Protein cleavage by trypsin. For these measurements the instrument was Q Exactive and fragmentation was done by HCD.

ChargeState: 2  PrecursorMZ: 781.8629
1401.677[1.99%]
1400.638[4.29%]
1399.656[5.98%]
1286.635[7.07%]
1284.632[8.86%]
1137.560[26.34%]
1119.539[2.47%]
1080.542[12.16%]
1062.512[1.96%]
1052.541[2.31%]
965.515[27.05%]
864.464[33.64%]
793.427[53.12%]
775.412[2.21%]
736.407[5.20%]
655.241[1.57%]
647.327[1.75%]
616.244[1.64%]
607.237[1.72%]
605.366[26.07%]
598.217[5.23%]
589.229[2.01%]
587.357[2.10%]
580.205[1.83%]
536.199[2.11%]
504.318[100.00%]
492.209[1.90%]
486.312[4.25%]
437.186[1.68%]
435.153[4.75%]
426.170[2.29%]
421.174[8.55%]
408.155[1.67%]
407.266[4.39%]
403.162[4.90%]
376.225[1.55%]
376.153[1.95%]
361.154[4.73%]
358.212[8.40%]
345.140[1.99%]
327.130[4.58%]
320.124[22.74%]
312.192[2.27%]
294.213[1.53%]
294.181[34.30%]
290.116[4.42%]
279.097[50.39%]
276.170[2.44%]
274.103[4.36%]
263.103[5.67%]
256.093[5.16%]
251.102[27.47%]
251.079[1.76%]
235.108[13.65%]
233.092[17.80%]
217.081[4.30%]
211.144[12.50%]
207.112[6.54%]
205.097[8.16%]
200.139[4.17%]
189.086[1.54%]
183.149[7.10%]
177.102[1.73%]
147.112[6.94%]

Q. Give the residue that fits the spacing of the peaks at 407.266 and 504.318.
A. A difference of 97.052 is observed; it matches proline (P), residue mass 97.053.

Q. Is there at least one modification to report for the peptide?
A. No.

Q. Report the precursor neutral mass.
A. The neutral mass is 1561.711 Da, from (m/z − 1.00728) × 2.

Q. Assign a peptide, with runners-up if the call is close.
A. YDFGDTAGMTPLFK 0.99

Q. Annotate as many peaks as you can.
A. [(147.112, "y_1+"), (177.102, "internal FG-CO"), (183.149, "internal PL-CO"), (189.086, "internal DT-CO"), (205.097, "internal FG"), (211.144, "internal PL"), (217.081, "internal DT"), (235.108, "internal DF-CO"), (251.102, "a_2+"), (256.093, "internal GDT-H2O"), (263.103, "internal DF"), (274.103, "internal GDT"), (276.170, "y_2-H2O+"), (279.097, "b_2+"), (290.116, "internal GMT"), (294.181, "y_2+"), (312.192, "internal TPL"), (320.124, "internal DFG"), (345.140, "internal GDTA"), (358.212, "internal PLF"), (361.154, "internal TAGM"), (407.266, "y_3+"), (408.155, "b_3-H2O+"), (421.174, "internal FGDT"), (426.170, "b_3+"), (435.153, "internal DFGD"), (504.318, "y_4+"), (580.205, "b_5-H2O+"), (587.357, "y_5-H2O+"), (598.217, "b_5+"), (605.366, "y_5+"), (736.407, "y_6+"), (775.412, "y_7-H2O+"), (793.427, "y_7+"), (864.464, "y_8+"), (965.515, "y_9+"), (1080.542, "y_10+"), (1119.539, "y_11-H2O+"), (1137.560, "y_11+"), (1284.632, "y_12+"), (1399.656, "y_13+")]

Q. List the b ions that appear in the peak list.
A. b2, b3 and b5.